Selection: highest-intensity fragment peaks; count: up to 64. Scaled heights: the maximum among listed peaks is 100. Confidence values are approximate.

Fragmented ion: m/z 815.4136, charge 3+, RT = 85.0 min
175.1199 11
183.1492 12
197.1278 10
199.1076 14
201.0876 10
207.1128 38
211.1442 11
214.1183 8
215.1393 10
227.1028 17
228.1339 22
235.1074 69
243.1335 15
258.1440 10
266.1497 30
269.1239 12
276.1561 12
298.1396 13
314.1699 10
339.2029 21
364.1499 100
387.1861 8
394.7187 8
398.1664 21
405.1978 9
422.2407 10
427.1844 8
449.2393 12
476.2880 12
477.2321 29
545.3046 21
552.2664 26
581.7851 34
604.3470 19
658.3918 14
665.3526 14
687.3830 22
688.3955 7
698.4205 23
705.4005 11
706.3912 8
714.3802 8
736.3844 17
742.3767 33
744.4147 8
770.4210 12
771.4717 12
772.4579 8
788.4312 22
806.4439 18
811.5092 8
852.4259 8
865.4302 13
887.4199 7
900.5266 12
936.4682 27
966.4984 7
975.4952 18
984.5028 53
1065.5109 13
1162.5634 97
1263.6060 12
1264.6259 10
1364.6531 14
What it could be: {"YAELPPAPLQTTPEAEALFEEK": "almost certain"}
Monoisotopic mass: 2443.2159 Da; Precursor error: +1.3 ppm; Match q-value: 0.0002; Organism: Ectocarpus siliculosus; Precursor neutral mass: 2443.219 Da
Fragment ions: b3 = 364.1499, y10 = 1162.5634, b2 = 235.1074, y18++ = 984.5028, a2 = 207.1128, y10++ = 581.7851, b7 = 742.3767, int. PPA = 266.1497, b4 = 477.2321, y8 = 936.4682, y4 = 552.2664, int. PLQ = 339.2029, int. PPAPLQ = 604.3470, y18-H2O++ = 975.4952, int. PE = 227.1028, y6 = 736.3844, int. EL = 243.1335, int. TP = 199.1076, y5 = 665.3526, y12 = 1364.6531, int. PEA = 298.1396, y9 = 1065.5109, y7 = 865.4302, int. PPAPL = 476.2880, y2 = 276.1561, y11 = 1263.6060, a4 = 449.2393, int. LP-CO = 183.1492, int. LP = 211.1442, int. AEL = 314.1699, y2-H2O = 258.1440, int. EL-CO = 215.1393, int. AE = 201.0876, y3 = 405.1978, int. PEAE = 427.1844, y3-H2O = 387.1861, a7 = 714.3802

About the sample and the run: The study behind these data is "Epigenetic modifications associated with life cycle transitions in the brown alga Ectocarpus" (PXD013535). The origin of the sample is Ectocarpus siliculosus. Sample conditions: strain: Ec32; material: histones from isolated nuclei; extract: acid-extracted histones, SDS-PAGE gel band, protease digest. Cleaved with trypsin. Acquired on Q Exactive HF-X with HCD.